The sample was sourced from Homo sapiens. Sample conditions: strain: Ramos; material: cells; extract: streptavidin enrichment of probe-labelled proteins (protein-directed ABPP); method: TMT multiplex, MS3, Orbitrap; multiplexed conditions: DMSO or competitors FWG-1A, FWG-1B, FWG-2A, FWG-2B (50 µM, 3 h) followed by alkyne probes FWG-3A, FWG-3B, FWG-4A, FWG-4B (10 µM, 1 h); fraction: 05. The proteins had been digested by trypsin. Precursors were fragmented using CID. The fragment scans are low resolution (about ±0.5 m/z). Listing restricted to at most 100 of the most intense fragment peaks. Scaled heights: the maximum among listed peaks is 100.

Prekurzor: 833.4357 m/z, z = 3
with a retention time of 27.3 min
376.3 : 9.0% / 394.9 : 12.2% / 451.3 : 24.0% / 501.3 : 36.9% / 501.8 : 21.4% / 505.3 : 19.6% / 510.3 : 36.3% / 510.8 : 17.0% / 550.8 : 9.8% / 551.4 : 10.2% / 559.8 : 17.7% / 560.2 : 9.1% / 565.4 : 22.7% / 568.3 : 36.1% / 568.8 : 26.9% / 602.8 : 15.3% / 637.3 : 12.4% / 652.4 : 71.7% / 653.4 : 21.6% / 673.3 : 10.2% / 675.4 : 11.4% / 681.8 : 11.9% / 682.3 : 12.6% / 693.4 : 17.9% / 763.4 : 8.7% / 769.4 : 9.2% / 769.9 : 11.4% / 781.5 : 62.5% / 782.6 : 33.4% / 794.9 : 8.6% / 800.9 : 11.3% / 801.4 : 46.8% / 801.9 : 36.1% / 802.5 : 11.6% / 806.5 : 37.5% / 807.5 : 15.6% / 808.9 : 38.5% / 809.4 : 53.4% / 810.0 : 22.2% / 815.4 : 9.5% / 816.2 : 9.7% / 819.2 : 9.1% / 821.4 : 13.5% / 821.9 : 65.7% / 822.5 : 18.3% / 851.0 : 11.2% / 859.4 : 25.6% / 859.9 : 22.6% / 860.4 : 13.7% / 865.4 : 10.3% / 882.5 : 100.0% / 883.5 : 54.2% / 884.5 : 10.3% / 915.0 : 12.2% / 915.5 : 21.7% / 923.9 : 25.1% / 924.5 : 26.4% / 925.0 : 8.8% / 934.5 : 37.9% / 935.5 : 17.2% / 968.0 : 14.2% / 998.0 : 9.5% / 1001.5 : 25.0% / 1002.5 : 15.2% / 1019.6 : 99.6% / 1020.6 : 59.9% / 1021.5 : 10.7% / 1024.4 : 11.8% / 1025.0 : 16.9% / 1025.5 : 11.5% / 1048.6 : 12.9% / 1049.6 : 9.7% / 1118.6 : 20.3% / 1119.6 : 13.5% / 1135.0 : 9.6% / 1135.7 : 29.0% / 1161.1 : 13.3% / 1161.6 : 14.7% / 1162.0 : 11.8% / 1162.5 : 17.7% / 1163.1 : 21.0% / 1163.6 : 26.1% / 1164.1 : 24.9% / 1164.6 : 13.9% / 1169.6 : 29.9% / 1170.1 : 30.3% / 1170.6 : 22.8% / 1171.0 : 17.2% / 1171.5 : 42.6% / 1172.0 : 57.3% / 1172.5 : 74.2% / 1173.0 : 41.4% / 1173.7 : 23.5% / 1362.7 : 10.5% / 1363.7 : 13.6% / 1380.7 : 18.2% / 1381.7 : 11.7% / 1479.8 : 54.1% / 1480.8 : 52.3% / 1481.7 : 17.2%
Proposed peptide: [+304.2071]-AESTLQNSSSAVHTESNK[+304.2071]
Probability correct: 0.99
Lower-ranked matches: none in contention
Mass error: -2.1 ppm
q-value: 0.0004
Organism: Homo sapiens
Measured neutral mass: 2497.285 Da
Order not fixed by the main ion series: S3-T4, S9-A11
Explained peaks: 376.3 -> b1, 451.3 -> y1, 505.3 -> b2, 510.3 -> y6 2+, 565.4 -> y2, 602.8 -> b9-H2O 2+ or y14 3+, 652.4 -> y3, 653.4 -> y3 M+1, 693.4 -> b4, 763.4 -> y4-H2O, 781.5 -> y4, 782.6 -> y4 M+1, 806.5 -> b5, 807.5 -> b5 M+1, 809.4 -> b13 2+, 859.4 -> b14 2+, 882.5 -> y5, 883.5 -> y5 M+1, 924.5 -> b15 2+, 934.5 -> b6, 935.5 -> b6 M+1, 968.0 -> b16 2+, 1001.5 -> y6-H2O, 1019.6 -> y6, 1020.6 -> y6 M+1, 1024.4 -> b17 2+, 1048.6 -> b7, 1049.6 -> b7 M+1, 1118.6 -> y7, 1119.6 -> y7 M+1, 1135.7 -> b8, 1362.7 -> b11-H2O, 1363.7 -> y10 or b11-NH3, 1380.7 -> b11, 1381.7 -> b11 M+1, 1479.8 -> b12, 1480.8 -> b12 M+1